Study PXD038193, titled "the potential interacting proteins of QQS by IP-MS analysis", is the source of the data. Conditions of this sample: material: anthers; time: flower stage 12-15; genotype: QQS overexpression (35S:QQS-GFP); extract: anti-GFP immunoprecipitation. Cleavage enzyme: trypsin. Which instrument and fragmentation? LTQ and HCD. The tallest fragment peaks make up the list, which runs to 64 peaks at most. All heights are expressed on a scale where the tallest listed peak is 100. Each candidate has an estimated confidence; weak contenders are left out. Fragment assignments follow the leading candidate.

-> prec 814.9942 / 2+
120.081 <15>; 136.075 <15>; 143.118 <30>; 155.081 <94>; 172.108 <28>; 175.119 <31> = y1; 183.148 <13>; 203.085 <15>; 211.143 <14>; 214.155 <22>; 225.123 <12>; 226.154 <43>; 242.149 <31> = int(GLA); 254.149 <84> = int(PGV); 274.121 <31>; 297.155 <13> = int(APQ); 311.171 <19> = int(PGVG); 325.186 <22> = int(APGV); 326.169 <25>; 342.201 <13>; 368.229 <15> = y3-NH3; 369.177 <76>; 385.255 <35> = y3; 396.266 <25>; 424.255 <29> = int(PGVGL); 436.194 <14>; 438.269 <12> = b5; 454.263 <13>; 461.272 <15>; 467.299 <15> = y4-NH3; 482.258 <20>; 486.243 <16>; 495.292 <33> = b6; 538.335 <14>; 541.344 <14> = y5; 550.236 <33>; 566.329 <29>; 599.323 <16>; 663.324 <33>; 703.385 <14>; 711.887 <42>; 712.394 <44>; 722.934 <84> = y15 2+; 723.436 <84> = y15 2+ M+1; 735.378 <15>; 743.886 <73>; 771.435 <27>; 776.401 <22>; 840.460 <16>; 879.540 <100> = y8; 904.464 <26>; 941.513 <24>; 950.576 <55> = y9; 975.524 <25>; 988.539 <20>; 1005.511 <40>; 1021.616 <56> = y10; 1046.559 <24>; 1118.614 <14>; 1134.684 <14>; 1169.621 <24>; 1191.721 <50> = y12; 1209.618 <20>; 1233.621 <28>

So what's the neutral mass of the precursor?
With 1.00728 as the proton mass, (m/z − 1.00728) × 2 = 1627.974 Da.

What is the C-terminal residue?
Arginine [R].

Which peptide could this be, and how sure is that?
1. LAPGVGLAAPQIGVPLR: 0.99

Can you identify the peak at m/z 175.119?
What appears at m/z 175.119 is y1, namely the last residue (R), charge 1+.

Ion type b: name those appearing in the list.
b5 and b6.

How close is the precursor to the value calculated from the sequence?
theoretical_mz=814.9960; error=-2.2 ppm.

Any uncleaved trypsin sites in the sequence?
There are none.